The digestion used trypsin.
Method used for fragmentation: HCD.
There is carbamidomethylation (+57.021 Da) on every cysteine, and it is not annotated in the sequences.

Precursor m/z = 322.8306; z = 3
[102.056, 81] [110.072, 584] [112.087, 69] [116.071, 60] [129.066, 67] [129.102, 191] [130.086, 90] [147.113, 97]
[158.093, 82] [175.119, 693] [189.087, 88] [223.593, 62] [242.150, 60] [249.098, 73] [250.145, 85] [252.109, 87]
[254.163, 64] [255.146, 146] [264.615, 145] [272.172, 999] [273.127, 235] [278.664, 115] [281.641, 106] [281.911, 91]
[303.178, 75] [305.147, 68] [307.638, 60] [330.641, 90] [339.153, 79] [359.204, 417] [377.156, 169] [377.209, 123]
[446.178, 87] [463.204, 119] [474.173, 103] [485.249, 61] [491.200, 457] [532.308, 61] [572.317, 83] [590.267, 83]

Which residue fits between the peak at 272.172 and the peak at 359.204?
The gap amounts to 87.032; the matching residue is serine (S) at residue mass 87.032.

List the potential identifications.
EQHNVSPR [confident, 99%]

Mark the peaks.
175.12 y1, 272.17 y2, 359.20 y3, 572.32 y5, 158.09 y1-NH3, 254.16 y2-H2O, 255.15 y2-NH3, 377.16 b3-H2O, 491.20 b4-H2O, 590.27 b5-H2O, 339.15 b6-H2O²⁺, 102.06 a1, 252.11 int. HN, 110.07 immonium H, 112.09 immonium R-NH3

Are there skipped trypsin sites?
No, none.

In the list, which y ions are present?
y1, y2, y3 and y5.

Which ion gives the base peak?
The signal at m/z 272.172 is annotated y2: the last 2 residues (PR), charge 1+.

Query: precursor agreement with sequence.
theoretical_mz=322.8299; error=+2.1 ppm.